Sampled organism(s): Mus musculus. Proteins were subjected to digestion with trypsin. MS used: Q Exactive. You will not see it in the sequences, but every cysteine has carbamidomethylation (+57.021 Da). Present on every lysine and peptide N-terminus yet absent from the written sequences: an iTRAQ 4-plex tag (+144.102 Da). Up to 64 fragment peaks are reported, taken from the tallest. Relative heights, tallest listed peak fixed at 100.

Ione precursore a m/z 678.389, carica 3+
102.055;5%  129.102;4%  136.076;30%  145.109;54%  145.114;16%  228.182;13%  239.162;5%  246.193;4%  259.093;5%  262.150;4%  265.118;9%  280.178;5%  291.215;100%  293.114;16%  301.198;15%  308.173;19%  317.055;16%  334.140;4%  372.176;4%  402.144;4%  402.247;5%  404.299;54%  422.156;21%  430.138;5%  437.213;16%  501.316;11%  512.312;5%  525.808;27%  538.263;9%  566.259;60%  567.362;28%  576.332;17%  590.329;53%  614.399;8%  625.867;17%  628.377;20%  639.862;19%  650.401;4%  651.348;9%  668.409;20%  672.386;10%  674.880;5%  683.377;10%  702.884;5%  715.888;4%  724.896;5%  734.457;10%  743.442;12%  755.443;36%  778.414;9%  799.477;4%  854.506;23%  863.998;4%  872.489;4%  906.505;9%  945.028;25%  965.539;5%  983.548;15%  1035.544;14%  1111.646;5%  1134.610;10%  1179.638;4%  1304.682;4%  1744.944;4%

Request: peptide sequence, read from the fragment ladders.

From precursor m/z 678.389 and charge 3+, the neutral mass comes to 2032.145 Da.

Here is the y series, read from the C-terminus and starting from water plus a proton (19.018):
y1 291.215: +272.197 = K(+144.10)
y2 404.299: +113.084 = L/I
y3 567.362: +163.063 = Y
y4 668.409: +101.047 = T
y5 755.443: +87.034 = S
y6 854.506: +99.063 = V
y7 983.548: +129.042 = E
Last y ion to MH+: 1049.60 = a gap (residues unknown)

Reading the b ions from the N-terminus, with a proton (1.007) as the start:
b1 308.173: +307.166 = Y with the terminal +144.10
b2 437.213: +129.040 = E
b3 566.259: +129.046 = E
b5 778.414: +212.155 = a mass that would fit L/I + V
b7 1179.638: +401.224 = a mass that would fit E + K(+144.10)

Given the precursor mass, the b ion at 778.414 and the y ion at 983.548 break bonds that are 272.20 apart: K(+144.10)

Sequence with mass gaps: YEE(212.155 Da)KEVSTYLK. Read L as L or I.

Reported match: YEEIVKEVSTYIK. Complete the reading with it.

IV accounts for the 212.155 gap (calc. 212.152).
The peptide's calculated mass is 2032.146 Da.

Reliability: 0.99
Annotation: 102.055 -> immonium E, 136.076 -> immonium Y, 145.109 -> intact tag, 259.093 -> EE internal, 265.118 -> TY internal, 280.178 -> a1, 291.215 -> y1, 308.173 -> b1, 372.176 -> EEI internal, 402.247 -> KE internal, 404.299 -> y2, 437.213 -> b2, 501.316 -> VKE internal, 525.808 -> b6++, 538.263 -> a3, 566.259 -> b3, 567.362 -> y3, 590.329 -> b7++, 614.399 -> EIVK internal, 628.377 -> y8++, 639.862 -> b8++, 650.401 -> y4-H2O, 668.409 -> y4, 672.386 -> p-H2O+++, 683.377 -> b9++, 724.896 -> b10-H2O++, 734.457 -> y10++, 755.443 -> y5, 778.414 -> b5, 854.506 -> y6, 965.539 -> y7-H2O, 983.548 -> y7, 1179.638 -> b7